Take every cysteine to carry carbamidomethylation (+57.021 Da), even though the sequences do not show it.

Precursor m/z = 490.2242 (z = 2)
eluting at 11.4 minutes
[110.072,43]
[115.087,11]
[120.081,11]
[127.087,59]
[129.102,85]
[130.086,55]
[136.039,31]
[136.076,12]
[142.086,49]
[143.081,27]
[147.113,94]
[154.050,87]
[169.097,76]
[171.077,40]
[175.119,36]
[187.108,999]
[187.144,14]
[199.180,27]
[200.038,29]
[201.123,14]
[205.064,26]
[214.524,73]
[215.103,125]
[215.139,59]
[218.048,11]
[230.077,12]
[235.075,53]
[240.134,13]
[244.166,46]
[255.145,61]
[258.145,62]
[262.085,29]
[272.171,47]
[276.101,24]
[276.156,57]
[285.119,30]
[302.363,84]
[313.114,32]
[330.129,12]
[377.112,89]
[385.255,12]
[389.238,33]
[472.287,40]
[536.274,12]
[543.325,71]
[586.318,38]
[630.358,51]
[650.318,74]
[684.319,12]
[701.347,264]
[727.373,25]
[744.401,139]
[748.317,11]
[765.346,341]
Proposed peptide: DVDNM(+15.99)IEK
ID confidence: near certain
Modifications: oxidation on M5
Precursor mass error: +1.1 ppm
Matched intensity: 62%
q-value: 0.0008
From protein: Trigger factor (tig, Q5ZUD8)
Taxon: Legionella pneumophila
Observed mass: 978.434 Da
Interpreted peaks:
ion	m/z
y1	147.113
y2	276.156
y3	389.238
y4	536.274
y5	650.318
y6	765.346
b2	215.103
b3	330.129
y1-H2O	129.102
y1-NH3	130.086
y2-H2O	258.145
y5-CH4SO	586.318
y6-CH4SO	701.347
y6-NH3	748.317
a2	187.108
DN internal	230.077
NM(+15.99) internal	262.085
DNM(+15.99) internal	377.112

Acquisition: The specimen is from Legionella pneumophila. The peptides come from proteins digested with trypsin. The peptide ions were fragmented by HCD; the mass spectrometer was Q Exactive.